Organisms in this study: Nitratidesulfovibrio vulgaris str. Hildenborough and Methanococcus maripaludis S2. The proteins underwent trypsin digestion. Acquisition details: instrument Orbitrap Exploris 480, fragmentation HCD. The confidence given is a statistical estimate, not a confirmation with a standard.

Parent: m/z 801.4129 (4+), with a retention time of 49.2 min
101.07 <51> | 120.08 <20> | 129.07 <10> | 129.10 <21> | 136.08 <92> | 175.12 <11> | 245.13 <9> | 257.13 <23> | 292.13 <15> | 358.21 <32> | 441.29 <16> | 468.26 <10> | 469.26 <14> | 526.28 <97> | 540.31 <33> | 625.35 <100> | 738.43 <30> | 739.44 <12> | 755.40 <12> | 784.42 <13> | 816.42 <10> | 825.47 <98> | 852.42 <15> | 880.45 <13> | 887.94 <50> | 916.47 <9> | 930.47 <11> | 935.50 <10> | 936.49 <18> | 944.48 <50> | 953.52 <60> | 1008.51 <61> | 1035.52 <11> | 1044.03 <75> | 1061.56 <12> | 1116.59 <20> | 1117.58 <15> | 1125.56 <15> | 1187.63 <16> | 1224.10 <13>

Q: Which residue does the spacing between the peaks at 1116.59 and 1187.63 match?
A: The gap amounts to 71.04; the matching residue is alanine (A) at residue mass 71.04.

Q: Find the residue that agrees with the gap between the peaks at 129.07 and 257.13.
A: A difference of 128.06 is observed; it matches glutamine (Q), residue mass 128.06.

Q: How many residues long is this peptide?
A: Residue count: 29.

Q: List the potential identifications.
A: AGQYSPEAHLDLHGLNALQAYQSLVGFFR
Posterior probability: 0.99
Could also be: none

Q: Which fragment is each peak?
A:
y1: 175.12
y3: 469.26
y4: 526.28
y5: 625.35
y6: 738.43
y7: 825.47
y8: 953.52
y9: 1116.59
y10: 1187.63
b2: 129.07
b3: 257.13
b16^2: 852.42
b17^2: 887.94
b18^2: 944.48
b19^2: 1008.51
b20^2: 1044.03
b21^2: 1125.56
y8-NH3: 936.49
y8-H2O^2: 468.26
b23-H2O^2: 1224.10
a2: 101.07
int. QY: 292.13
immonium F: 120.08
immonium Y: 136.08

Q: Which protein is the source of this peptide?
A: Smr family protein (DVU_2331, Q729L9, Nitratidesulfovibrio vulgaris), residues 294 to 322.

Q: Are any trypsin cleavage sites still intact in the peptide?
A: Zero missed sites.

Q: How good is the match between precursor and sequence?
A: theoretical_mz=801.4072; error=+7.1 ppm.

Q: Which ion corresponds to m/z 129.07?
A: Assignment for m/z 129.07: b2, i.e. the first 2 residues (AG), charge 1+.